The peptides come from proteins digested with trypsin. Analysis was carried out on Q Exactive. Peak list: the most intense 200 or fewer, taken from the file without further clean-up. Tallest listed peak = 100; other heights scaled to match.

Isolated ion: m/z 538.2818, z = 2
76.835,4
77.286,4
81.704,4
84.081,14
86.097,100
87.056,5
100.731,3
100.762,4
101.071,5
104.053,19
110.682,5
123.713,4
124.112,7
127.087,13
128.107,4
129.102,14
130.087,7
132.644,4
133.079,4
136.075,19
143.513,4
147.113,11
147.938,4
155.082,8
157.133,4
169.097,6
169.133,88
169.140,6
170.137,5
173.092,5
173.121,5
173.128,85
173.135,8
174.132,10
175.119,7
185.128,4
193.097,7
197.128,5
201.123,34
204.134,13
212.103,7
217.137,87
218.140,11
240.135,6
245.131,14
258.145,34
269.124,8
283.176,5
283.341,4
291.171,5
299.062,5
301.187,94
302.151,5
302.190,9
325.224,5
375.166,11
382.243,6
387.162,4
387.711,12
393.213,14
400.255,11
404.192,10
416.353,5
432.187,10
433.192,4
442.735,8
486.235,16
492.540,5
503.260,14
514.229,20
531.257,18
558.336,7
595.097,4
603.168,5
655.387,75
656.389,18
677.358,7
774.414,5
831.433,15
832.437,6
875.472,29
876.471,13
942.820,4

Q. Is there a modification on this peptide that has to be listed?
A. No modification to report.

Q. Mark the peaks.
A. y1 +K (147.113), y2 +G (204.134), y3 +P (301.187), y4 +V (400.255), y6 +NY (677.358), y7 +P (774.414), y7++ (387.711), y8 +G (831.433), b2 +IM (245.131), b3 +G (302.151), y1-H2O (129.102), y1-NH3 (130.087), y3-H2O (283.176), y4-H2O (382.243), a2 (217.137), internal GPN (269.124), internal PNY (375.166), internal GPNY (432.187), imm. K-NH3 (84.081), imm. L/I (86.097), imm. N (87.056), imm. M (104.053), imm. Y (136.075), a2 M+1 (218.140), y3 M+1 (302.190), internal GPNY M+1 (433.192), y8 M+1 (832.437)

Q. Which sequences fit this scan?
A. IMGPNYVPGK (confident, 99%)

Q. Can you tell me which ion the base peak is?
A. m/z 86.097 is identified as imm. L/I, representing the immonium ion of leucine or isoleucine.

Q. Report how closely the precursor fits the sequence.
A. By calculation the m/z is 538.2839, which means an error of -3.9 ppm.

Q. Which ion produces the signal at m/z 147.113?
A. The identity of the m/z 147.113 peak is y1: the last residue (K), charge 1+.

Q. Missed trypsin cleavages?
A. None.